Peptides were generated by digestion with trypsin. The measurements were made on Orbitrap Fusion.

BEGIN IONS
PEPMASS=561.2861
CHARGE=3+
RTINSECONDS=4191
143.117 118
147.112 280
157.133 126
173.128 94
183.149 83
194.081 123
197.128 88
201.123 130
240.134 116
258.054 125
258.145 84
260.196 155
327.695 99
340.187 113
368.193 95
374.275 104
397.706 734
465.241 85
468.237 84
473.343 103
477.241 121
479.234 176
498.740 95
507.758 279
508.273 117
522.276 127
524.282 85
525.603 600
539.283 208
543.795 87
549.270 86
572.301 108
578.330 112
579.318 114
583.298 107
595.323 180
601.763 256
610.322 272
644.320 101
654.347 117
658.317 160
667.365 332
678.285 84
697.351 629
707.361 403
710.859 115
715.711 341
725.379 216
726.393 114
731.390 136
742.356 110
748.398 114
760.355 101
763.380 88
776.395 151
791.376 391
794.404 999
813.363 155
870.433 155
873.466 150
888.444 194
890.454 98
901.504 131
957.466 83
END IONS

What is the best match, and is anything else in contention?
{"EKQPLEYPSAGSTFK": "99%"}

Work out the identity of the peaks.
y1 at 147.112 | b2-H2O at 240.134 | b2 at 258.145 | int(PLE) at 340.187 | b3-H2O at 368.193 | y8^2 at 397.706 | b4-H2O at 465.241 | y9^2 at 479.234 | y5 at 539.283 | b5-H2O at 578.330 | b5-NH3 at 579.318 | y6 at 610.322 | b12^2 at 644.320 | y7 at 697.351 | b6 at 725.379 | y8-H2O at 776.395 | y8 at 794.404 | b7-H2O at 870.433 | b7 at 888.444 | y9 at 957.466

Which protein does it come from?
UDP-N-acetylenolpyruvoylglucosamine reductase (murB, A0AA41FHU6, Enterocloster citroniae), residues 214 to 228; it is shared, with other genes numbering 2.

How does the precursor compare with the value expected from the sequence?
The expected m/z is 561.2859, making the error +0.3 ppm.

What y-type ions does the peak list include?
y1, y5, y6, y7, y8 and y9.